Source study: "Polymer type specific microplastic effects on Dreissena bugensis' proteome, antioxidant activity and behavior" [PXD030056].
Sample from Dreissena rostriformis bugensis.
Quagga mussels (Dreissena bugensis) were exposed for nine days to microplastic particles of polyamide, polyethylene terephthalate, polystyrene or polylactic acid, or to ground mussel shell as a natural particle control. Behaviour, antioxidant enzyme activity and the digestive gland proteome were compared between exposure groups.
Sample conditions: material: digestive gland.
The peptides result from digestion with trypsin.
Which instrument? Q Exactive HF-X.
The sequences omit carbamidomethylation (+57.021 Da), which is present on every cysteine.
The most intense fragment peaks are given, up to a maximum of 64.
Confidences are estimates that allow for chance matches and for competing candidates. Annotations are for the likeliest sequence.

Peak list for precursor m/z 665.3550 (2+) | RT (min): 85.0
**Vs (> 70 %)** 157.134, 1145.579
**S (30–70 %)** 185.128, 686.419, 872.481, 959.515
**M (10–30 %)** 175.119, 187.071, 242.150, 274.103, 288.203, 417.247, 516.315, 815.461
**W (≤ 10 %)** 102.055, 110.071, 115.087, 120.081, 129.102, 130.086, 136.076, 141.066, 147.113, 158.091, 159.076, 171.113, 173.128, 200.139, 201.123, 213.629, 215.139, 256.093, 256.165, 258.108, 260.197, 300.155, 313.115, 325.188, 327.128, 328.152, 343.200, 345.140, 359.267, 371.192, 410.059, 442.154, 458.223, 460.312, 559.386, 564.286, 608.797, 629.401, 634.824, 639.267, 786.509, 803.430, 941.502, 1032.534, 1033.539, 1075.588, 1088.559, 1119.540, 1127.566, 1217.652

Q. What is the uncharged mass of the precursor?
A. 1328.695 Da, i.e. (m/z − 1.00728) × 2.

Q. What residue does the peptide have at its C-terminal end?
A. It is arginine (R).

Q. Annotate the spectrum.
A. 157.134 [a2]; 1145.579 [y11]; 959.515 [y9]; 185.128 [b2]; 686.419 [y6]; 872.481 [y8]; 187.071 [internal GE]; 288.203 [y2]; 242.150 [b3]; 516.315 [y4]; 417.247 [y3]; 175.119 [y1]; 274.103 [internal GES]; 815.461 [y7]; 1088.559 [y10]; 159.076 [internal GE-28]; 629.401 [y5]; 343.200 [a4]; 1127.566 [y11-18]; 371.192 [b4]; 256.093 [internal GES-18]; 941.502 [y9-18]; 102.055 [immonium E]; 300.155 [internal IGE]; 171.113 [internal IG]; 564.286 [y11-18(2+)]; 158.091 [y1-17]; 458.223 [b5]

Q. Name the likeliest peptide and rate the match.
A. {"AIGESGEGLVELR": 0.99}